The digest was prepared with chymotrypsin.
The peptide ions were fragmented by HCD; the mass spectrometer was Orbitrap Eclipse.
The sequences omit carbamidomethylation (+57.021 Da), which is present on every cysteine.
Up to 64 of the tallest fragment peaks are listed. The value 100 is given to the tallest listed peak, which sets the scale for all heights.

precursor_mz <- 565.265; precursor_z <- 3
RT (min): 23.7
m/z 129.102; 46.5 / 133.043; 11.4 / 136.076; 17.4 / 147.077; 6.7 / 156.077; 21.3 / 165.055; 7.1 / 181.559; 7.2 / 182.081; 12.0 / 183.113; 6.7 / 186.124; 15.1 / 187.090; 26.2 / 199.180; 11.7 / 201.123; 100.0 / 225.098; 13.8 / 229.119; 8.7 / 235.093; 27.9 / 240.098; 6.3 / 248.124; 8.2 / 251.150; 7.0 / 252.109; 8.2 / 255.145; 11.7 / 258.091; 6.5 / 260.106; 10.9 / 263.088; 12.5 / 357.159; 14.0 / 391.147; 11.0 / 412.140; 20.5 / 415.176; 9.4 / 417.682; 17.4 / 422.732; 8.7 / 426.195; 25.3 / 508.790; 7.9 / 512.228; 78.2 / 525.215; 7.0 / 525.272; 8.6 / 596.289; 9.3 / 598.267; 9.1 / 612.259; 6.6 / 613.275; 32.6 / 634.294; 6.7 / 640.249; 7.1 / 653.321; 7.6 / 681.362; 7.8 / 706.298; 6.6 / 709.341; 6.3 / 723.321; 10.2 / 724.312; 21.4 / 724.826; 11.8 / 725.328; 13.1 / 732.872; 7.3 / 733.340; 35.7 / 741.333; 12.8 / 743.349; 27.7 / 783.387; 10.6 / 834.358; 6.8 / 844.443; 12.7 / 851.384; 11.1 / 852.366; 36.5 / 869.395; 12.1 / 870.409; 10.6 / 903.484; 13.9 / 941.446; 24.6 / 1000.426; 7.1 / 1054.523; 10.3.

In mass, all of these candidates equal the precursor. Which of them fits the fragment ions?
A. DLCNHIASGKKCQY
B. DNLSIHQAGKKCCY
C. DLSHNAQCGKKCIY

A.

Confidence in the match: secure
What each peak is: y1 at 182.081, y4 at 598.267, y6 at 783.387, y7 at 870.409, y8 at 941.446, y9 at 1054.523, y11(2+) at 653.321, y12(2+) at 733.340, b2 at 229.119, b5 at 640.249, y5-NH3 at 709.341, y12-NH3(2+) at 724.826, a2 at 201.123, a5 at 612.259, internal CNH at 412.140, C(cam) immonium at 133.043, Y immonium at 136.076, y12-NH3(2+) iso1 at 725.328